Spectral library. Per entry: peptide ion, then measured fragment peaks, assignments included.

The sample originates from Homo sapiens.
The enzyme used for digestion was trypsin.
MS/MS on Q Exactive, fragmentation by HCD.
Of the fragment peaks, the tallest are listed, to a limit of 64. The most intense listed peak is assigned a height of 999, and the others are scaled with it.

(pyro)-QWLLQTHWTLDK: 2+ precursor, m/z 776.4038
110.072,520 immonium H
120.081,992
129.102,463 y(1)-H2O
130.065,358
130.086,350 y(1)-NH3
133.061,526
136.076,694
147.113,602 y(1)
157.134,116
159.092,303 immonium W
169.098,152
173.129,178
175.119,339
185.092,118
185.129,103
185.164,141
187.144,264 TL-CO internal
197.128,111 TL-H2O internal
199.181,264 LL-CO internal
201.123,254 LD-CO internal
213.086,113
215.139,182 TL internal
226.119,160
227.102,159
227.175,166 LL internal
229.118,232 LD internal
231.061,162
239.114,187 TH internal
242.150,174 LQ internal
246.145,123
252.134,153
262.140,453 y(2)
270.121,153 a(2)
283.144,241
288.202,116
298.116,215 b(2)
324.191,120
360.155,122
375.224,199 y(3)
383.208,348 a(3)
388.099,303
411.203,999 b(3)
425.192,145 THW internal
465.282,112
474.189,104
476.273,343 y(4)
501.180,194
506.252,121 y(8)-NH3(2+)
524.288,171 b(4)
571.304,136 y(9)(2+)
662.352,413 y(5)
705.298,135
738.357,118
767.389,111
799.410,336 y(6)
882.430,126
890.455,131 b(7)
900.457,519 y(7)
999.460,178
1010.499,107 y(8)-H2O
1011.487,250 y(8)-NH3
1028.517,316 y(8)
1128.505,162
1141.601,270 y(9)
Conf.: 99%

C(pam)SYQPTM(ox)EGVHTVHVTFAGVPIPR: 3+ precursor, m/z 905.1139
187.071,467
204.134,271
213.087,114
215.139,105
225.098,112
234.090,207 a(2)
258.109,382
262.085,406 b(2)
272.172,112 y(2)
275.171,258
292.130,177
327.130,115
355.125,115
373.135,189
376.219,320
407.137,507 b(3)-H2O
411.151,119
425.149,376 b(3)
442.175,358
444.170,166
447.255,136
482.310,183 y(4)
530.306,105
539.283,438
553.204,176 b(4)
586.355,112
631.324,434
706.354,346
765.926,106 y(14)(2+)
775.370,145
793.384,999
856.502,114 y(8)
887.349,116
895.375,124
907.488,238
915.462,197
916.461,294
957.552,400 y(9)
1019.555,218
1030.481,335
1031.488,447
1033.516,138
1040.552,120
1049.070,599 y(20)-CH4SO(2+)
1056.628,204 y(10)
1072.563,168 y(20)-NH3(2+)
1081.069,746 y(20)(2+)
1105.080,153
1105.537,120
1136.599,195 y(21)-NH3(2+)
1137.571,119
1143.558,127
1144.576,250
1193.692,354 y(11)
1230.604,295
1231.606,719
1292.748,132 y(12)
1362.644,235
1363.651,270
1364.637,120
1393.815,188 y(13)
1394.791,138
1433.678,117
1530.862,160 y(14)
Conf.: 99%

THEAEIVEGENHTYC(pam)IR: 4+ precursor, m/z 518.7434
143.118,98
147.113,275
149.045,152
157.134,55
158.092,70 y(1)-NH3
167.056,247
170.060,59
171.113,85
173.129,71
175.119,373 y(1)
185.165,136
187.145,90
197.129,91
201.123,80
214.053,86
215.140,67
223.063,33
228.134,33
239.094,77
239.116,120 b(2)
240.135,60
242.150,108
244.166,69
249.091,128
258.145,57
260.197,90
272.171,34
274.187,50
281.050,124
288.203,127 y(2)
294.180,121
299.062,999
300.061,205
321.153,50
325.151,64
344.976,195
359.029,96
368.154,109 b(3)
415.037,226
439.193,78 b(4)
462.247,34 y(3)
462.780,72
508.755,74
510.313,51
531.291,32
568.237,267 b(5)
574.355,33
582.267,137 y(9)(2+)
619.323,73
625.311,90 y(4)
628.344,241
637.787,85 y(10)-H2O(2+)
638.780,71
646.787,121 y(10)(2+)
681.318,218 b(6)
721.366,80
726.361,168 y(5)
743.365,198
791.408,173
792.405,281
819.385,59
822.385,35
860.376,81
863.432,69
Conf.: 99%